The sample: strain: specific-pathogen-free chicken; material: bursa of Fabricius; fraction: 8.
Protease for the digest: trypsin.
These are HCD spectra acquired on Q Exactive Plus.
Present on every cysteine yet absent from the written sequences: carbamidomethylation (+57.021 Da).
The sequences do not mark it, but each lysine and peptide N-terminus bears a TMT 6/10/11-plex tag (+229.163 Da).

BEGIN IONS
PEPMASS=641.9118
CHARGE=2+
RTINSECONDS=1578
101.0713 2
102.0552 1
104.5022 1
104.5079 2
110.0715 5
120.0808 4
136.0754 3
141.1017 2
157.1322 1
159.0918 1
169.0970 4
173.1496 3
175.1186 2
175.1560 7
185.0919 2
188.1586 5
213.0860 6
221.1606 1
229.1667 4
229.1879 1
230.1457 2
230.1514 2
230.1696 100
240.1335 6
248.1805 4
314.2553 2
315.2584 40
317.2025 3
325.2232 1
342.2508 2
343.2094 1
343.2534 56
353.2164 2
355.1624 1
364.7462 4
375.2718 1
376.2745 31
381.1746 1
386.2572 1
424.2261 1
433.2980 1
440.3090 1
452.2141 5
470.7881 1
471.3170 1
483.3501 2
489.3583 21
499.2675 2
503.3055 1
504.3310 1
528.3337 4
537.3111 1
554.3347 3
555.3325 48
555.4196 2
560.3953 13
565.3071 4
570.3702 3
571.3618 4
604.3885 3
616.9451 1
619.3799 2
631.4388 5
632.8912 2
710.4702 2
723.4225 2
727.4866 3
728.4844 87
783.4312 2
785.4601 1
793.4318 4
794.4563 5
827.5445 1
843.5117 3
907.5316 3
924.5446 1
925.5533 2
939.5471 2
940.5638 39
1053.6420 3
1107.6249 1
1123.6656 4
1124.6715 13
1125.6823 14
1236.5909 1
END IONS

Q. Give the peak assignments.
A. 376.2745 is y1; 489.3583 is y2; 560.3953 is y3; 631.4388 is y4; 728.4844 is y5; 364.7462 is y5^2+; 843.5117 is y6; 940.5638 is y7; 470.7881 is y7^2+; 343.2534 is b1; 440.3090 is b2; 555.3325 is b3; 723.4225 is b5; 794.4563 is b6; 315.2584 is a1; 141.1017 is int. PA-CO; 169.0970 is int. PA; 185.0919 is int. PD-CO; 213.0860 is int. PD; 240.1335 is int. PAA; 353.2164 is int. PAAL; 355.1624 is int. DPAA; 381.1746 is int. PDPA; 452.2141 is int. PDPAA; 230.1696 is cleaved tag

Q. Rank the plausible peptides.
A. LPDPAALK [firm]

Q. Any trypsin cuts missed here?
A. The peptide contains none.

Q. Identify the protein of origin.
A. Spen family transcriptional repressor (A0A8V0YYC6), residues 2877 to 2884; it is shared, with other genes numbering 2.